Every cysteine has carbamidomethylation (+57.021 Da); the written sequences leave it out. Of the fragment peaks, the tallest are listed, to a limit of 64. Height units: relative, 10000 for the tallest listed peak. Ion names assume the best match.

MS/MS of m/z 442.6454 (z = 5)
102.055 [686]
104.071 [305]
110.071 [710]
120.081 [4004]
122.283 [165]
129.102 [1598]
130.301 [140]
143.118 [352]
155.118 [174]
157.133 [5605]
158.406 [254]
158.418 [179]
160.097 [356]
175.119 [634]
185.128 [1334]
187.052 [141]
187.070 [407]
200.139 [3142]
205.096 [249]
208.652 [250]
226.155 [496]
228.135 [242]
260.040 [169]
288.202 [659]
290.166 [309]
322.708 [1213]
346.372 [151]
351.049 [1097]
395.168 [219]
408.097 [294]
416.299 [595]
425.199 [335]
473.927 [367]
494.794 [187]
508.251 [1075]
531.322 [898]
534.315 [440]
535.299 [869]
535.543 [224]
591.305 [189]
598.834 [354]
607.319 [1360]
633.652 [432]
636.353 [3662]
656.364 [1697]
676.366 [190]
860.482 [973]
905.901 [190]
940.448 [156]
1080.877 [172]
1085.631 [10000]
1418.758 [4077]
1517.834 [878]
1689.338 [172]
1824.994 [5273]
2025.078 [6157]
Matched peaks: 1085.631 -> y9; 2025.078 -> y18; 157.133 -> a2; 1824.994 -> y16; 1418.758 -> y12; 120.081 -> imm F; 636.353 -> y11++; 200.139 -> y3-NH3++; 185.128 -> b2; 322.708 -> y5++; 860.482 -> y7; 531.322 -> y4; 1517.834 -> y13; 110.071 -> imm H; 102.055 -> imm E; 288.202 -> y2; 175.119 -> y1; 416.299 -> y3; 226.155 -> int(PK); 534.315 -> y9-H2O++; 187.070 -> int(GE); 598.834 -> y10-H2O++; 208.652 -> y3++; 205.096 -> int(FG); 395.168 -> int(AEHG); 494.794 -> y8++
Peptide candidates:
1) ALAEHGIVFGEPKTDIDKIR, secure
PTMs: none
Chemical formula: C99H161N27O30
Calculated mass: 2208.1903 Da
Explained intensity: 80%
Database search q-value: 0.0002
Taxon: Escherichia coli
Measured neutral mass: 2208.191 Da
Residues whose order the peaks leave open: A1-L2, A3-E4, H5-I7, G10-E11, T14-D15

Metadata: The analysed material came from Escherichia coli. Protein digestion was performed with trypsin. Spectrometer: Q Exactive Plus. These are deconvoluted peaks, so an ion of higher charge, the precursor included, can appear at its 1+ m/z.